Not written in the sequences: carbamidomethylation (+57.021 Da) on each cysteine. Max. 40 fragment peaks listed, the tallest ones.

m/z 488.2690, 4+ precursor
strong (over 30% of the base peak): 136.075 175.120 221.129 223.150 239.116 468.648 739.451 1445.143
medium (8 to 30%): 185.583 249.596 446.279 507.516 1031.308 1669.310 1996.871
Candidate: THQPGGSVTFAKPPVIASR, probability 0.60
Observed mass: 1949.047 Da
Peak labels: 739.451 (y7), 175.120 (y1), 239.116 (b2), 446.279 (y4)

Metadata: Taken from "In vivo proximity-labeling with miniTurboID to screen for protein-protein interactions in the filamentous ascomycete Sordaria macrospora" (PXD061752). Derived from Sordaria macrospora. Sample conditions: material: mycelium, biotin affinity-enriched proteins; medium: Biomalt maize medium. The peptides come from proteins digested with trypsin. The data come from Q Exactive HF. Fragments with a clear isotope pattern were recalculated as singly charged ions.